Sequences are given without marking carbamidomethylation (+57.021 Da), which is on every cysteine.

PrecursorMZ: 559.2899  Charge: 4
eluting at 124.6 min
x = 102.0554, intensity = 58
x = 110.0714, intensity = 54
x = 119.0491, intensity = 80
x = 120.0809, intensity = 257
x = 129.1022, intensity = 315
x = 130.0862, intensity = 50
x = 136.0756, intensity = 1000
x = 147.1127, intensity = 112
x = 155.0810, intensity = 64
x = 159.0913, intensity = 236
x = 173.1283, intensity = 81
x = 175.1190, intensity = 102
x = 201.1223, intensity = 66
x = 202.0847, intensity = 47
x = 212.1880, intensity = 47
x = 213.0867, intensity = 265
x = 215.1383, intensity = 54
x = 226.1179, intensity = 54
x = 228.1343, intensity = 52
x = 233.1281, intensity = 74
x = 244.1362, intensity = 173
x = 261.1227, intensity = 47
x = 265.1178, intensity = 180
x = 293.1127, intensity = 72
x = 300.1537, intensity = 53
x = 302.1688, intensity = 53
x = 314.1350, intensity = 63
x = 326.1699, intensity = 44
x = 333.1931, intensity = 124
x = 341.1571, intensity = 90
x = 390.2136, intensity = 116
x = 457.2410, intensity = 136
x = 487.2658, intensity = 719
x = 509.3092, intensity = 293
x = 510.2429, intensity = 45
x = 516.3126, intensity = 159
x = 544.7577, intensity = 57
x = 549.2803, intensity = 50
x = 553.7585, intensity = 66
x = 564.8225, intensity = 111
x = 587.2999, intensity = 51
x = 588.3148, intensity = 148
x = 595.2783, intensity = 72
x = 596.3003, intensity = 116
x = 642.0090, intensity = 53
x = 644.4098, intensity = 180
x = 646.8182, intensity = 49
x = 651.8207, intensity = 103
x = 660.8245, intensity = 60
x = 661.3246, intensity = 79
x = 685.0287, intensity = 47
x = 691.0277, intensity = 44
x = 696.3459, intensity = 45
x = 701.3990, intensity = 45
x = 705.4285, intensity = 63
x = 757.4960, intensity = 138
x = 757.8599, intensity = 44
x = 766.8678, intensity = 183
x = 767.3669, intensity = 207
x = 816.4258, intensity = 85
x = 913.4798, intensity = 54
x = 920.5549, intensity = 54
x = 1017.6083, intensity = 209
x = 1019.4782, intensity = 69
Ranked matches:
1) YEEDKFYLEPYLKEVIR: 99%
Modifications: none; Theoretical neutral mass: 2233.1307 Da; Error: -0.1 ppm; Share of listed intensity explained: 37%; Bonds covered: 9 of 16; Order not fixed by the main ion series: E3-L8, E14-I16
What each peak is:
- 175.12: y1
- 516.31: y4
- 644.41: y5
- 757.50: y6
- 920.55: y7
- 1017.61: y8
- 509.31: y8(2+)
- 691.03: y16(3+)
- 293.11: b2
- 544.76: b8(2+)
- 564.82: y9-H2O(2+)
- 265.12: a2
- 102.06: Imm-E
- 120.08: Imm-F
- 136.08: Imm-Y
Looks chimeric with: DDFRKELDSITPDITPGWK/4 at m/z 559.03, with y1 147.11, y2 333.19, y3 390.21, y4 487.27, y5 588.31, y6 701.40, y7 816.43, y8 913.48, b8 1019.48

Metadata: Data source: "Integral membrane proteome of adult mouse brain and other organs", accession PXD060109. Organism: Mus musculus. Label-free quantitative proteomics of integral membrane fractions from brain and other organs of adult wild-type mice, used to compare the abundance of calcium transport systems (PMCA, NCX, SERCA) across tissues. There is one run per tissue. The proteins underwent trypsin digestion.